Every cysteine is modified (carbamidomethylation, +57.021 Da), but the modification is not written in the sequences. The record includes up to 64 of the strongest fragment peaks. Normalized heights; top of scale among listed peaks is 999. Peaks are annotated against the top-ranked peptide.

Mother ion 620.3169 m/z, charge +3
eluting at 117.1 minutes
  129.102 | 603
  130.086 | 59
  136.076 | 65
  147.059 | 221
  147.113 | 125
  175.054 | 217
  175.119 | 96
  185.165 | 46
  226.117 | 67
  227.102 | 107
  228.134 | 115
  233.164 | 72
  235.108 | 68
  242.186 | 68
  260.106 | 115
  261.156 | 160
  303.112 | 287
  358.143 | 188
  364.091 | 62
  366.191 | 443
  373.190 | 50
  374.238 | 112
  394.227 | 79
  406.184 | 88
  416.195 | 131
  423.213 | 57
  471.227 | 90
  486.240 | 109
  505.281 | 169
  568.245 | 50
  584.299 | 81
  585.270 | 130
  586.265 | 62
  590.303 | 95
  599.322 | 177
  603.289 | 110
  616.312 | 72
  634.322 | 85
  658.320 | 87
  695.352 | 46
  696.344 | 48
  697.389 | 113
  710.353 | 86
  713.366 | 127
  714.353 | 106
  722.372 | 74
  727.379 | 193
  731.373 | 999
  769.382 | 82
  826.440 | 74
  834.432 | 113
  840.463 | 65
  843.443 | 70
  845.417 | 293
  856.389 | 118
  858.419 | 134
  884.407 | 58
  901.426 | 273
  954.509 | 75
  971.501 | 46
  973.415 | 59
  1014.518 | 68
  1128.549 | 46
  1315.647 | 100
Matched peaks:
y1+ +K 147.113
y2+ +N 261.156
y3+ +L 374.238
y4+ +M 505.281
y5+ +E 634.322
y6+ +P 731.373
y6++ 366.191
y7+ +N 845.417
y7++ 423.213
y11+ 1315.647
y11++ 658.320
y12++ +K 722.372
b1+ +[+43.0058]-M 175.054
b2+ +Q 303.112
b3+ +L 416.195
b7+ 901.426
b8+ +I 1014.518
b9+ +N 1128.549
y1-H2O+ 129.102
y1-NH3+ 130.086
y5-H2O+ 616.312
y6-H2O+ 713.366
y6-NH3+ 714.353
y14-NH3++ 834.432
b7-NH3+ 884.407
a1+ 147.059
int(PE) 227.102
int(IN) 228.134
int(LK) 242.186
int(PME) 358.143
int(PMEI) 471.227
int(KPME) 486.240
int(PMEIN) 585.270
Leading candidate: [+43.0058]-MQLKPMEINPEMLNK
P(correct): 99%
Molecular formula: C79H135N21O24S3 | Monoisotopic mass: 1857.9151 Da | Explained intensity: 69% | Cleavages seen: 12 of 14 | Organism: Homo sapiens | Measured neutral mass: 1857.929 Da | Stretches of unproven order: P5-E7

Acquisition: Organism(s): Homo sapiens. Sample details: material: glioblastoma cell line cells. Ion dissociation was performed by HCD.